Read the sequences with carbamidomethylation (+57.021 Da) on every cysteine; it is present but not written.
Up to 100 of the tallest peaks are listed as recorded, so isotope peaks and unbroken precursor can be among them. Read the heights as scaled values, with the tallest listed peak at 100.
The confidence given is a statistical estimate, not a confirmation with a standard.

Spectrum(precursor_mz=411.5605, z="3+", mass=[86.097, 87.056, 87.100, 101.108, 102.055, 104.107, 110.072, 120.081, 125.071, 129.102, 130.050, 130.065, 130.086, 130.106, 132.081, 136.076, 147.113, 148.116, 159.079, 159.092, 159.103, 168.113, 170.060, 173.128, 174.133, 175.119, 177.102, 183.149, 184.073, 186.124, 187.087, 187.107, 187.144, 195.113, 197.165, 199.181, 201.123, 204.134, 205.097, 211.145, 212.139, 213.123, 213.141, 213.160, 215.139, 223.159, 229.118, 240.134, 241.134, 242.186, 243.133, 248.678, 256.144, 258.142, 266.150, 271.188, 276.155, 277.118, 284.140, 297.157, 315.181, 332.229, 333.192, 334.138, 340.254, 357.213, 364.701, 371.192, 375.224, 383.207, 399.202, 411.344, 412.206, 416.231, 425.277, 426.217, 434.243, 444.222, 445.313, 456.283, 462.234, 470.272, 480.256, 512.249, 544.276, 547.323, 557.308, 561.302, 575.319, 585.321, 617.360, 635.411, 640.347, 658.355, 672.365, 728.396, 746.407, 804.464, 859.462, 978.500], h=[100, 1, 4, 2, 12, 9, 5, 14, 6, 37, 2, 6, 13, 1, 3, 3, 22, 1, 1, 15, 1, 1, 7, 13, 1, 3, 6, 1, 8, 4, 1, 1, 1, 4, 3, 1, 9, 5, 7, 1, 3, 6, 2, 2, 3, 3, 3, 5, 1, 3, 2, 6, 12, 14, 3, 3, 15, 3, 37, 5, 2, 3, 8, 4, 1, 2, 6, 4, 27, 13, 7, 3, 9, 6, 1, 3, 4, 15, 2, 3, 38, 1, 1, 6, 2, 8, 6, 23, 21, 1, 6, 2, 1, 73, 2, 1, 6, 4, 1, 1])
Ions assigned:
- immonium L/I, 86.097
- immonium L/I iso1, 87.100
- a1, 101.108
- immonium E, 102.055
- immonium F, 120.081
- y1-H2O, 129.102
- y2-NH3++, 130.065
- y1-NH3, 130.086
- y1, 147.113
- y1 iso1, 148.116
- immonium W, 159.092
- b2-H2O, 168.113
- int(GF-CO), 177.102
- int(LP-CO), 183.149
- b2, 186.124
- int(VE-CO), 201.123
- int(GF), 205.097
- int(LP), 211.145
- int(EL-CO), 215.139
- int(VE), 229.118
- int(EL), 243.133
- int(PW-CO), 256.144
- y2-H2O, 258.142
- y2, 276.155
- int(FE), 277.118
- int(PW), 284.140
- b3-H2O, 315.181
- b3, 333.192
- int(GFE), 334.138
- y3-H2O, 357.213
- y3, 375.224
- int(PWV), 383.207
- a4, 434.243
- b4-H2O, 444.222
- b4, 462.234
- int(PWVE), 512.249
- y4-NH3, 544.276
- a5, 547.323
- b5-H2O, 557.308
- y4, 561.302
- b5, 575.319
- y5-H2O, 640.347
- y5, 658.355
- b6, 672.365
Rank 1: KGFELPWVEK
Conf.: 0.99
Molecular formula: C60H89N13O15
Mass error: -0.4 ppm
Intensity explained: 76%
Observed mass: 1231.660 Da

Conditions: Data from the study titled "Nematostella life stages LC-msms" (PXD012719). In terms of species, the sample is from Nematostella vectensis. For digestion, trypsin was used. The measurements were made on Q Exactive. Note that fragments of known charge are reported as if singly charged.